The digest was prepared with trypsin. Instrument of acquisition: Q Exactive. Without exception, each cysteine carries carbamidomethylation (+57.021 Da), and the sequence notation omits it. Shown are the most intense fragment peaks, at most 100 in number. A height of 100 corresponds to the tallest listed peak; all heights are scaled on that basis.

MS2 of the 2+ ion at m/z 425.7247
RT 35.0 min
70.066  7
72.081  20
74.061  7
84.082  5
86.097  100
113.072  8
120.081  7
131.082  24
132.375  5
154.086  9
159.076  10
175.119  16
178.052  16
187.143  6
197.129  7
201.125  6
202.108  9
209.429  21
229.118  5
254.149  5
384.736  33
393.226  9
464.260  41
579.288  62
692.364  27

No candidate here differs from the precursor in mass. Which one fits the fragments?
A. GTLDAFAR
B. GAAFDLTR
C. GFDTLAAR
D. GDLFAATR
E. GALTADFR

Pick A, GTLDAFAR. A count of matched b and y ions gives 6 for A, 1 for B, 1 for C, 1 for D and 1 for E.

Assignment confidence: 99%
Peaks accounted for: 74.061: T immonium, 86.097: L/I immonium, 120.081: F immonium, 131.082: a2, 159.076: b2, 175.119: y1, 201.125: int. LD-CO, 229.118: int. LD, 254.149: b3-H2O, 393.226: y3, 464.260: y4, 579.288: y5, 692.364: y6